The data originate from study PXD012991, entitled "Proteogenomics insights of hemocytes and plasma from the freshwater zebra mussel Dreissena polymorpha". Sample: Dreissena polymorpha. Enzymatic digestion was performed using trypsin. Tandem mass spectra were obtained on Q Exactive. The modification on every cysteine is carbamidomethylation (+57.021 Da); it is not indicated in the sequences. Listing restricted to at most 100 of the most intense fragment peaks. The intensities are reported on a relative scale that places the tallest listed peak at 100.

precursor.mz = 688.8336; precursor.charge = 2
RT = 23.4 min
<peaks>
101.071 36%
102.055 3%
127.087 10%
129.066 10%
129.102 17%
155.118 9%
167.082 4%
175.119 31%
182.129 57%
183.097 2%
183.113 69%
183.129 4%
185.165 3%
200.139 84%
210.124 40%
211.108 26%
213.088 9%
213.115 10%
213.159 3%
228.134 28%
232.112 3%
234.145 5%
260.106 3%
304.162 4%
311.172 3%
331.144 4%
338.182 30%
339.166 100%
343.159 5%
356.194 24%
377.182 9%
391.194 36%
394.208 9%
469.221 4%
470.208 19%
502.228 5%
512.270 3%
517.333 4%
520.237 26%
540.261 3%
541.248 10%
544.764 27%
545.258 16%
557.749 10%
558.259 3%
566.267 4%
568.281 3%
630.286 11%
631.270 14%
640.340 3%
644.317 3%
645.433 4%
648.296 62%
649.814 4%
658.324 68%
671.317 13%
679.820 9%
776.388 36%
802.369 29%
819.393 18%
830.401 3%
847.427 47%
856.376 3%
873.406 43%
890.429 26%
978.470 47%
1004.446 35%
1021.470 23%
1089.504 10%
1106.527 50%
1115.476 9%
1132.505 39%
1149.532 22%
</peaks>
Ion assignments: 175.119: y(1) +R; 304.162: y(2) +E; 391.194: y(3) +S; 520.237: y(4) +E; 648.296: y(5) +Q; 819.393: y(6) +K[+43.0058]; 890.429: y(7) +A; 1021.470: y(8) +M; 1149.532: y(9) +Q; 228.134: b(2) +QV; 356.194: b(3) +Q; 502.228: y(4)-H2O; 630.286: y(5)-H2O; 631.270: y(5)-NH3; 802.369: y(6)-NH3; 873.406: y(7)-NH3; 1004.446: y(8)-NH3; 1132.505: y(9)-NH3; 566.267: y(9)-H2O^2+; 210.124: b(2)-H2O; 211.108: b(2)-NH3; 338.182: b(3)-H2O; 339.166: b(3)-NH3; 469.221: b(4)-H2O; 470.208: b(4)-NH3; 540.261: b(5)-H2O; 541.248: b(5)-NH3; 101.071: a(1); 200.139: a(2); 679.820: prec-H2O^2+; 232.112: internal QM-CO; 260.106: internal QM; 331.144: internal QMA; 102.055: Imm-E
Proposed peptide: QVQMAK[+43.0058]QESER
Conf.: good, 90%
Modified residues: carbamylation on K6 | Theoretical neutral mass: 1375.6514 Da | Mass error: +0.9 ppm | Matched intensity: 59% | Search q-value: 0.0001 | Species: Dreissena polymorpha